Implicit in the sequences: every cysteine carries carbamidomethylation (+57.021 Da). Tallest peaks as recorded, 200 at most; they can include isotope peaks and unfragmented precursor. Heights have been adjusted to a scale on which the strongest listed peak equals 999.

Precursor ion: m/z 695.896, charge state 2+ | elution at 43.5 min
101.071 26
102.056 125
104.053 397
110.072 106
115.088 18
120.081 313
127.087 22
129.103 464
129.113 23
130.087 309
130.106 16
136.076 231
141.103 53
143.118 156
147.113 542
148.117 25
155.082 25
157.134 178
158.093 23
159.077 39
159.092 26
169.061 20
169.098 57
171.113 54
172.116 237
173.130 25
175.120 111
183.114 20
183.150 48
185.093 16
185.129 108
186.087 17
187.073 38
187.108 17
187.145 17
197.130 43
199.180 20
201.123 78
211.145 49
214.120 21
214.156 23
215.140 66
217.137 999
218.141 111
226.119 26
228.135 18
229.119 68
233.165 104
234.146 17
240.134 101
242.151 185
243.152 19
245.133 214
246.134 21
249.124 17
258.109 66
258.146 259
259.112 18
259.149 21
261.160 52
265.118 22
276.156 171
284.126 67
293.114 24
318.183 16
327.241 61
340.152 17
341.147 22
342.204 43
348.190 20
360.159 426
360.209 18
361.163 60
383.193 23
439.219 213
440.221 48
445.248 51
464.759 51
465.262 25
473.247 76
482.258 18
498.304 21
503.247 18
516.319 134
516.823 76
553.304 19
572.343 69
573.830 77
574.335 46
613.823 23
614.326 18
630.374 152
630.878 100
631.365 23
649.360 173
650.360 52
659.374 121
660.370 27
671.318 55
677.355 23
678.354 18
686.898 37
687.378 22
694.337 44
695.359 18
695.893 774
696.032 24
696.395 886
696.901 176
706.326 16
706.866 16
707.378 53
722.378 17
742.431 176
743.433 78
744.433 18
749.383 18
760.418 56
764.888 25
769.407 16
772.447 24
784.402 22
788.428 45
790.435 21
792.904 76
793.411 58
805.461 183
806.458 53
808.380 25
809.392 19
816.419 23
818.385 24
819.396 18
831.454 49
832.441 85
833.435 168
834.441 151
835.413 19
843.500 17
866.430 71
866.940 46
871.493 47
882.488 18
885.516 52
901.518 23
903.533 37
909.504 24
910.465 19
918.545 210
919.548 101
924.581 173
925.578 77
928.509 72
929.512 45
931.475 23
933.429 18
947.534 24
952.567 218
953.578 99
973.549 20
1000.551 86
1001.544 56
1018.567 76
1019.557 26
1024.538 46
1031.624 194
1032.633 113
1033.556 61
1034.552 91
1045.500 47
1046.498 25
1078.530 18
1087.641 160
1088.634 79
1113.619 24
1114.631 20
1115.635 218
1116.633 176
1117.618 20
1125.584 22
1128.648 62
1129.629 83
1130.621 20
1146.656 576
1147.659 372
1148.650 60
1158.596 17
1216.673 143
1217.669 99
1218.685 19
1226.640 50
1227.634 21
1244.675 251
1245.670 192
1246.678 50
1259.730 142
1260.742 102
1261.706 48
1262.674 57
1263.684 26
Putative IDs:
1. MLDLLRPIYEK | very strong, 99%
Formula: C64H107N15O17S; Explained intensity: 66%; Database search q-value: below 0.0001
Interpreted peaks: imm. E = 102.056; imm. M = 104.053; y1-H2O = 129.103; imm. R = 129.113; y1-NH3 = 130.087; y1-H2O 13C = 130.106; imm. Y = 136.076; y1 = 147.113; y1 13C = 148.117; PI-CO internal = 183.150; LD-CO internal = 201.123; PI internal = 211.145; a2 = 217.137; a2 13C = 218.141; LD internal = 229.119; b2 = 245.133; b2 13C = 246.134; y2-H2O = 258.146; y2-H2O 13C = 259.149; YE-CO internal = 265.118; y2 = 276.156; YE internal = 293.114; LDL internal = 342.204; b3 = 360.159; b3 13C = 361.163; y3 = 439.219; y3 13C = 440.221; a4 = 445.248; b4 = 473.247; DLLR internal = 498.304; y8++ = 516.319; y8++ 13C = 516.823; y9++ = 573.830; y9++ 13C = 574.335; y10++ = 630.374; y10++ 13C = 630.878; y5 = 649.360; y5 13C = 650.360; parent-NH3++ = 687.378; parent++ = 695.893; parent++ 13C = 696.395; parent++ 13C2 = 696.901; b6 = 742.431; b6 13C = 743.433; b6 13C2 = 744.433; y6-NH3 = 788.428; y6 = 805.461; y6 13C = 806.458; y7-NH3 = 901.518; y7 = 918.545; y7 13C = 919.548; b8 = 952.567; b8 13C = 953.578; y8 = 1031.624; y8 13C = 1032.633; a9 = 1087.641; a9 13C = 1088.634; b9 = 1115.635; b9 13C = 1116.633; y9-H2O = 1128.648; y9-NH3 = 1129.629; y9 = 1146.656; y9 13C = 1147.659; a10 = 1216.673; a10 13C = 1217.669; b10 = 1244.675; b10 13C = 1245.670; b10 13C2 = 1246.678; y10 = 1259.730; y10 13C = 1260.742
Apparently also in the isolation window: IFSADHLFFVTNGTSTSNK (3+), giving b2 = 261.160; y3 = 348.190; b6 = 671.318; y7 = 694.337; b7 = 784.402; y8 = 808.380; b8 = 931.475

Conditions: Sample species: Burkholderia sp. H5.7(2011). Conditions of this sample: strain: SRS-46; genome: SAMN08567954; material: cells; treatment: untreated (no uranium); dose: 0 µM uranium; time: 1 day; medium: 4 M medium with 0.04% yeast extract. Digestion protease: trypsin. Run on Q Exactive.